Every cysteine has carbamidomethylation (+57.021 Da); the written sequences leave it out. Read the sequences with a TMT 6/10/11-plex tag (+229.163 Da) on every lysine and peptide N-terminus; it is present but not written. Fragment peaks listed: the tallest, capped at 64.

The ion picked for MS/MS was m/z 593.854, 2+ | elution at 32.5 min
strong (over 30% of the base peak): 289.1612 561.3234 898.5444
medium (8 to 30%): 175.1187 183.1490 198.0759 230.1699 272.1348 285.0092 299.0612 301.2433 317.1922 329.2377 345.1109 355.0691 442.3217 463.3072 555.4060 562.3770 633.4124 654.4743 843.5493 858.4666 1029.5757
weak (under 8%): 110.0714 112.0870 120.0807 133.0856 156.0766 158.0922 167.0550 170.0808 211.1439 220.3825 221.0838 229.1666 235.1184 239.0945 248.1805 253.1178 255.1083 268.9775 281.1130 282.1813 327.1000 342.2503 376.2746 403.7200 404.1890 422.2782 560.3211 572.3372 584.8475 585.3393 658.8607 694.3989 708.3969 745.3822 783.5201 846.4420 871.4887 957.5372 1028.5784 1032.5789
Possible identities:
* VLLVEDNR, very high
Theoretical neutral mass: 1185.6920 Da
Intensity explained: 47%
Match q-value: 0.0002
Neutral mass: 1185.693 Da
Residues whose order the peaks leave open: none
Ion assignments: imm. R-NH3 112.0870 | y1-NH3 158.0922 | y1 175.1187 | intact tag 230.1699 | y2-NH3 272.1348 | y2 289.1612 | a1 301.2433 | b1 329.2377 | y3 404.1890 | b2 442.3217 | b3 555.4060 | precursor-H2O²⁺ 584.8475 | precursor-NH3²⁺ 585.3393 | b4 654.4743 | y6 745.3822 | b5 783.5201 | y7 858.4666 | b6 898.5444

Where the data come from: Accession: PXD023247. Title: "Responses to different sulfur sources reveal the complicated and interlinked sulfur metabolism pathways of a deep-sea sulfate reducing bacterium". Sampled organism(s): Oceanidesulfovibrio marinus. Experimental condition: run type: fraction series; strain: CS1; material: cells. The digest was prepared with trypsin. Note that the data were acquired on Q Exactive Plus with HCD fragmentation.